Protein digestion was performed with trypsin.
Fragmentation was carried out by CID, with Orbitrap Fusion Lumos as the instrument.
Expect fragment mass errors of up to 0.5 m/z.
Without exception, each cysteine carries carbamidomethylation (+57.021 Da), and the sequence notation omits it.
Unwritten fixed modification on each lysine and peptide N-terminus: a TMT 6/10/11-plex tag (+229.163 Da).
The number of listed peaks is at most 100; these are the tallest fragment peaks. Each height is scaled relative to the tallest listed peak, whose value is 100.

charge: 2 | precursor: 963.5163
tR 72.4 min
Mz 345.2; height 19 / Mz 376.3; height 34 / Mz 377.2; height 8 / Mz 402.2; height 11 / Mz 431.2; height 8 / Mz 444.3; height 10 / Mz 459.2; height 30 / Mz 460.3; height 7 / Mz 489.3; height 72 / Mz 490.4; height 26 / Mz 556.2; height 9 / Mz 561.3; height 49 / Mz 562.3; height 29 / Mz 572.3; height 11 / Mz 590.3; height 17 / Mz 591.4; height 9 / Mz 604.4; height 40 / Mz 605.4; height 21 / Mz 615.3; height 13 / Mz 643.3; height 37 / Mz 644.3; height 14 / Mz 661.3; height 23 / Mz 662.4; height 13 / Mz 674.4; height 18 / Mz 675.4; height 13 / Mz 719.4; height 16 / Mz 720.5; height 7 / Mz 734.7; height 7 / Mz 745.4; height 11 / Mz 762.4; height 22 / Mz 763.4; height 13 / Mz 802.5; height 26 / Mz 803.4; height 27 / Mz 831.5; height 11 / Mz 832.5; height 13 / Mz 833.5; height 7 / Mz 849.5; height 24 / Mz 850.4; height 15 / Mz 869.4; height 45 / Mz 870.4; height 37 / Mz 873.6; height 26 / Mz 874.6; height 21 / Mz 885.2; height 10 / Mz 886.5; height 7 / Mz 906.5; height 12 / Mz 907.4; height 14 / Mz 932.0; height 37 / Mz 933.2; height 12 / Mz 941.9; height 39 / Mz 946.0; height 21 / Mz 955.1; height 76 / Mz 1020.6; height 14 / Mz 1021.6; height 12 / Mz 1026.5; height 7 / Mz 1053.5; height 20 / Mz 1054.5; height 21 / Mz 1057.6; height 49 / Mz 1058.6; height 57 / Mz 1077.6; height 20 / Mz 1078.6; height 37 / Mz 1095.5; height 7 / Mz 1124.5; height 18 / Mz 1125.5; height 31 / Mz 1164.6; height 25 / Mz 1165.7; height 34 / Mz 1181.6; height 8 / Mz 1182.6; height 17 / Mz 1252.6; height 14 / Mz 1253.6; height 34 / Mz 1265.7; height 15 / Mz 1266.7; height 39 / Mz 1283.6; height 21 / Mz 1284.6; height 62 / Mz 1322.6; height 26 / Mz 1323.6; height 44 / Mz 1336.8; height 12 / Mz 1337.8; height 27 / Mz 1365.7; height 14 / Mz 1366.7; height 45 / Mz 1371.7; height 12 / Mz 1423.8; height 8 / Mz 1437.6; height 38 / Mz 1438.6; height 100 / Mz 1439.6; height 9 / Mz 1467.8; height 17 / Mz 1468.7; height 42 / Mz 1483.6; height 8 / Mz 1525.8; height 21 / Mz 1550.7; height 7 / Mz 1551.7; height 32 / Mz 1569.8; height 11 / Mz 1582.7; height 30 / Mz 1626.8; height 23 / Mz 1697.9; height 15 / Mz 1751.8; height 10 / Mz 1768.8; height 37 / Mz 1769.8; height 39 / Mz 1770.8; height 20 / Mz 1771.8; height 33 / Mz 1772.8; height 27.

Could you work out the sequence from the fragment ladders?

Given a precursor m/z of 963.5163 and a charge of 2+, the neutral mass equals 1925.018 Da.

y series, reading in from the C-terminus, initial value water plus a proton (19.018):
y1 376.3: +357.3 = K(+229.16)
y2 489.3: +113.0 = L/I
y3 604.4: +115.1 = D
y4 719.4: +115.0 = D
y5 832.5: +113.1 = L/I
y7 1057.6: +225.1 = a gap consistent with P + Q
y9 1283.6: +226.0 = a gap consistent with E + P, or L/I + L/I
y11 1467.8: +184.2 = a gap consistent with A + L/I, or P + S
Difference between MH+ and the last y ion: 458.2 = a gap consistent with D + N, or Q + T, after taking off the terminal +229.16

b ladder, read from the N-terminal end, beginning with a proton (1.007):
b1 345.2: +344.2 = D with the terminal +229.16
b2 459.2: +114.0 = N
b3 556.2: +97.0 = P
b4 643.3: +87.1 = S
b6 869.4: +226.1 = a gap consistent with E + P, or L/I + L/I
b 1322.6: +453.2 = residues not identified by this step
b 1437.6: +115.0 = D
b 1550.7: +113.1 = L/I
Delta (MH+ - H2O - last b): 357.3 = K(+229.16)

From these steps alone: DNPS[226.1][225.1]LDDLK. Leu and Ile weigh the same, so both are written L.

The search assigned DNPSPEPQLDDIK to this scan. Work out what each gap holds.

226.1 = PE (calculated 226.095)
225.1 = PQ (calculated 225.111)
The peptide's calculated mass is 1925.015 Da.

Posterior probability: 0.99
Assignments: b1 345.2, y1 376.3, y1 M+1 377.2, a2 431.2, b2 459.2, b2 M+1 460.3, y2 489.3, y2 M+1 490.4, b3 556.2, y3 604.4, a4 615.3, b4 643.3, b4 M+1 644.3, y4 719.4, y4 M+1 720.5, y11^2+ 734.7, y5 832.5, y5 M+1 833.5, b6 869.4, y7 1057.6, y9-H2O 1265.7, y9 1283.6, b10 1322.6, b11 1437.6, y11 1467.8, b12 1550.7